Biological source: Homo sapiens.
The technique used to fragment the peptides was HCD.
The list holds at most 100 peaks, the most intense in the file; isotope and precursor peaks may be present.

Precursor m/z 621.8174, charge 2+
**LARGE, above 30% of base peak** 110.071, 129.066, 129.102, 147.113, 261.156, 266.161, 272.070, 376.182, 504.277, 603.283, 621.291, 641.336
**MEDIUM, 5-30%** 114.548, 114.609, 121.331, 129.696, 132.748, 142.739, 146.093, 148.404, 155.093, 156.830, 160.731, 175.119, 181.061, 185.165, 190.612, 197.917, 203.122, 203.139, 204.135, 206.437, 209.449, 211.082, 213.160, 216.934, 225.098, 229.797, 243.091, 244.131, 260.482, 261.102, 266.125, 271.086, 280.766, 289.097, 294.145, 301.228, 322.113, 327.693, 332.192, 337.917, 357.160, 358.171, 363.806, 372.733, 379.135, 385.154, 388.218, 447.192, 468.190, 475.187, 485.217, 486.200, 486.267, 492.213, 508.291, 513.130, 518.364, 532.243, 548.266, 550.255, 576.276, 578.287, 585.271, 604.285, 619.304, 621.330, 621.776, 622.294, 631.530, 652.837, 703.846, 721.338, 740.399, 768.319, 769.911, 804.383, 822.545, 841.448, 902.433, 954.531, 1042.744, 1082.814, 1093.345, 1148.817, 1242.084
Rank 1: QC(cam)LTVHKN(deam)GGK
ID confidence: 0.99
Chemical formula: C51H87N17O17S
Calculated monoisotopic mass: 1241.6187 Da
Precursor mass error: +1.3 ppm
Matched intensity: 39%
Fragment matches:
376.182: y4
110.071: imm H
261.156: y3
129.102: y1-H2O
641.336: y6
504.277: y5
272.070: b2-NH3
147.113: y1
740.399: y7
486.200: b4-NH3
289.097: b2
841.448: y8
954.531: y9
485.217: b4-H2O
204.135: y2
271.086: b2-H2O
358.171: y4-H2O
385.154: b3-NH3
261.102: a2
585.271: b5-NH3
721.338: b6-H2O
244.131: y3-NH3